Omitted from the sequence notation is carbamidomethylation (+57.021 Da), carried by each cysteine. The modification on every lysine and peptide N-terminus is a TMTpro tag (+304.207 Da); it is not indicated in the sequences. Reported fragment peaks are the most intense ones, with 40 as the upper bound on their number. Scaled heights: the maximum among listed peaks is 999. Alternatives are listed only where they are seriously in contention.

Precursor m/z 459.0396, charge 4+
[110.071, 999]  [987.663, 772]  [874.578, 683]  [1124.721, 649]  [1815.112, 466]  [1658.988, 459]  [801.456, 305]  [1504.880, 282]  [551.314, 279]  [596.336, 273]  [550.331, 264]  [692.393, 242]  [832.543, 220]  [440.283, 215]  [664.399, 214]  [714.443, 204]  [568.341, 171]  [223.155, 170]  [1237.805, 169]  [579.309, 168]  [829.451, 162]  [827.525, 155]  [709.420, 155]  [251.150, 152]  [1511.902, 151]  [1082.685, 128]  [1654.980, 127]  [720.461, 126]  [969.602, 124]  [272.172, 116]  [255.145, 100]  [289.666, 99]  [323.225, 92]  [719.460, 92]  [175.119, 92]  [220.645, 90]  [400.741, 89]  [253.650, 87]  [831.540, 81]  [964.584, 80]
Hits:
#1 QYLHIGLKPR (confidence 0.99)
Mods: only the fixed ones | Formula: C73[13C]14H143N19[15N]4O19 | Share of listed intensity explained: 53% | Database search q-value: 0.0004
Assigned peaks: 110.071 Imm-H | 175.119 y(1) | 223.155 int(LH-CO) | 251.150 int(LH) | 255.145 y(2)-NH3 | 272.172 y(2) | 568.341 a(2) | 579.309 b(2)-NH3 | 596.336 b(2) | 692.393 b(3)-NH3 | 709.420 b(3) | 829.451 b(4)-NH3 | 874.578 y(5) | 987.663 y(6) | 1124.721 y(7) | 1237.805 y(8)

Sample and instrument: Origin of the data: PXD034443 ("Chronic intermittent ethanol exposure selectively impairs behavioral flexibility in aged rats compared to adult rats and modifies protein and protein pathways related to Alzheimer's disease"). The sample derives from Rattus norvegicus. The sample: material: hippocampus; time: young adult (8 weeks old at start); tmt mix: ethanol gavage and water gavage rats; fraction: 23. The sample was digested using trypsin. Data acquired on Q Exactive HF.